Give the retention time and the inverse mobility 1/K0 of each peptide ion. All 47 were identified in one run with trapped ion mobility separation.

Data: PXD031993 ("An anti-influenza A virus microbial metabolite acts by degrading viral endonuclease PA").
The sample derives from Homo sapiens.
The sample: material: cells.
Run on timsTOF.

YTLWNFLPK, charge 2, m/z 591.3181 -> 1/K0 0.924, RT 79.3 min
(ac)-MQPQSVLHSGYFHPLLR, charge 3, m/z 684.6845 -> 1/K0 0.934, RT 66.2 min
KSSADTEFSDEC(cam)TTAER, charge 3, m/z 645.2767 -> 1/K0 0.885, RT 12.9 min
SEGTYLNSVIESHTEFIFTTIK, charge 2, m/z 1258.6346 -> 1/K0 1.338, RT 80.8 min
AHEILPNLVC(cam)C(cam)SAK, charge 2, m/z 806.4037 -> 1/K0 1.064, RT 39.8 min
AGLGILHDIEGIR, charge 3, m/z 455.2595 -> 1/K0 0.780, RT 59.3 min
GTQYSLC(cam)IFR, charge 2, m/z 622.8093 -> 1/K0 0.941, RT 53.9 min
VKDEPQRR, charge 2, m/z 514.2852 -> 1/K0 0.844, RT 0.9 min
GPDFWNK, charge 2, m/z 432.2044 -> 1/K0 0.771, RT 31.0 min
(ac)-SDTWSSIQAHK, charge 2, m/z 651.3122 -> 1/K0 0.980, RT 31.4 min
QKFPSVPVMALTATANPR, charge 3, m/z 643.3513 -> 1/K0 0.885, RT 58.3 min
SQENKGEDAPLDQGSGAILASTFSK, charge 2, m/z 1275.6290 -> 1/K0 1.327, RT 50.5 min
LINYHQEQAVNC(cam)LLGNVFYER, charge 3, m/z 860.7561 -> 1/K0 0.975, RT 71.5 min
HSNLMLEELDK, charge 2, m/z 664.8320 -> 1/K0 0.948, RT 37.2 min
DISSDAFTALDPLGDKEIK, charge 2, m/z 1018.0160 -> 1/K0 1.311, RT 69.7 min
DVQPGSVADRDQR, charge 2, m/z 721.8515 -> 1/K0 1.027, RT 9.0 min
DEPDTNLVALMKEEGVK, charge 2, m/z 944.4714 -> 1/K0 1.195, RT 59.9 min
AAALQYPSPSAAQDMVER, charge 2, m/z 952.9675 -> 1/K0 1.148, RT 47.5 min
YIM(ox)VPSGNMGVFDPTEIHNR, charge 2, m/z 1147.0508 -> 1/K0 1.247, RT 58.6 min
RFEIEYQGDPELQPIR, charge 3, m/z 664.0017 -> 1/K0 0.842, RT 50.3 min
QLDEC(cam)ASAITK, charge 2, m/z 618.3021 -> 1/K0 0.934, RT 19.3 min
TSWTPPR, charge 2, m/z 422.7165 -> 1/K0 0.760, RT 19.3 min
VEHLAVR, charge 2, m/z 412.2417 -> 1/K0 0.777, RT 8.9 min
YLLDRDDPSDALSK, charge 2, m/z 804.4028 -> 1/K0 1.064, RT 34.9 min
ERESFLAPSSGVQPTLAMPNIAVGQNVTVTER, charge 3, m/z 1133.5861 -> 1/K0 1.152, RT 70.5 min
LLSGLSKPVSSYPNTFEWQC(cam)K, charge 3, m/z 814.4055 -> 1/K0 0.937, RT 56.3 min
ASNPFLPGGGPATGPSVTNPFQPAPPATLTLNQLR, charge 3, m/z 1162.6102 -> 1/K0 1.139, RT 82.4 min
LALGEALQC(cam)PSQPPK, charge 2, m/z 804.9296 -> 1/K0 1.065, RT 42.9 min
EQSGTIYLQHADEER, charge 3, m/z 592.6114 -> 1/K0 0.850, RT 21.2 min
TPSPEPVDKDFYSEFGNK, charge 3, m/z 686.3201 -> 1/K0 0.876, RT 44.0 min
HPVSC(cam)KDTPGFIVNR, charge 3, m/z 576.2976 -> 1/K0 0.855, RT 21.1 min
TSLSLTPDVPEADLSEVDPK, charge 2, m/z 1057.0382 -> 1/K0 1.222, RT 63.7 min
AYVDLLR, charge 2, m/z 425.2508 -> 1/K0 0.778, RT 33.1 min
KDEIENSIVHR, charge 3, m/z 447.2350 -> 1/K0 0.757, RT 13.9 min
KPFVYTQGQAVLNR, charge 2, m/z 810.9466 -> 1/K0 1.077, RT 31.5 min
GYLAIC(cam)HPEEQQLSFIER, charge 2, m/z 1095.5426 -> 1/K0 1.260, RT 55.7 min
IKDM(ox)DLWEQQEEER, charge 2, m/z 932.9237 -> 1/K0 1.109, RT 26.7 min
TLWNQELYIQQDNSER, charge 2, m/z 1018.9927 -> 1/K0 1.179, RT 53.6 min
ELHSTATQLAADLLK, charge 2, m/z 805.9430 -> 1/K0 1.089, RT 58.0 min
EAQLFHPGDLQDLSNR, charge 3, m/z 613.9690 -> 1/K0 0.835, RT 47.6 min
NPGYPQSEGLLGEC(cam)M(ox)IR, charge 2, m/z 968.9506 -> 1/K0 1.135, RT 45.4 min
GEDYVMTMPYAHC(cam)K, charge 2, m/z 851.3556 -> 1/K0 1.111, RT 37.2 min
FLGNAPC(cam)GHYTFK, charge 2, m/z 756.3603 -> 1/K0 1.054, RT 32.8 min
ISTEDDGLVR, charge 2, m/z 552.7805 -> 1/K0 0.872, RT 21.5 min
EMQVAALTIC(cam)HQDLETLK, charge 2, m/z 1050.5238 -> 1/K0 1.322, RT 55.2 min
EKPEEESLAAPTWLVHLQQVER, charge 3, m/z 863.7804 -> 1/K0 0.989, RT 63.9 min
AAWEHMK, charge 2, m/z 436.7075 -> 1/K0 0.811, RT 11.2 min